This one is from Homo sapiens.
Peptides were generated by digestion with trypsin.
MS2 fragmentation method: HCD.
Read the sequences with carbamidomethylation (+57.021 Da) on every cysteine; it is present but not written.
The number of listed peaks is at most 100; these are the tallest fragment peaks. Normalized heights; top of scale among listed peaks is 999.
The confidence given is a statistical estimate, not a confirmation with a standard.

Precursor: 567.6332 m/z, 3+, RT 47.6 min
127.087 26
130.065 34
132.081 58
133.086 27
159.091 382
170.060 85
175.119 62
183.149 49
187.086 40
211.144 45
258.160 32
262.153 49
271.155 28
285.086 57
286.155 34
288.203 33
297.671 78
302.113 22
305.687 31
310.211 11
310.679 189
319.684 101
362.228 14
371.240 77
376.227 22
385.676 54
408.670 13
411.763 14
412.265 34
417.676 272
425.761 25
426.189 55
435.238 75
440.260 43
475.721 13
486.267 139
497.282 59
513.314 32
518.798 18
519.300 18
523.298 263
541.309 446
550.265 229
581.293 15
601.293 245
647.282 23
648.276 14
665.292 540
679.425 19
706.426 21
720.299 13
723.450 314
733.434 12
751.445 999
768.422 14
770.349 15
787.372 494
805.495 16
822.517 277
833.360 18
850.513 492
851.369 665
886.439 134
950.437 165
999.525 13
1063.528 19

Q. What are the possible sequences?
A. RPSVTPLVWDDM[+15.9949]LR
Estimated probability: 99%
Other candidates: none close

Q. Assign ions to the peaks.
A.
159.091  W immonium
175.119  y1
183.149  int(PL-28)
211.144  int(PL)
258.160  int(VW-28)
262.153  b5-18^2
271.155  b5^2
286.155  int(VW)
288.203  y2
302.113  int(WD)
310.211  int(PLV)
310.679  b6-18^2
319.684  b6^2
371.240  y3-64
376.227  b7^2
412.265  a4
417.676  y6-17^2
425.761  b8^2
426.189  y6^2
435.238  y3
440.260  b4
475.721  y7^2
486.267  y4-64
513.314  a5
518.798  b9^2
519.300  b9^2 iso1
523.298  b5-18
541.309  b5
550.265  y4
601.293  y5-64
647.282  y5-18
665.292  y5
723.450  a7
733.434  b7-18
751.445  b7
787.372  y6-64
822.517  a8
833.360  y6-18
850.513  b8
851.369  y6
886.439  y7-64
950.437  y7
999.525  y8-64
1063.528  y8

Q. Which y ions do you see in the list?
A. y1, y2, y3, y4, y5, y6, y7 and y8.

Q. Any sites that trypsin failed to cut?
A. Missed cleavages: none.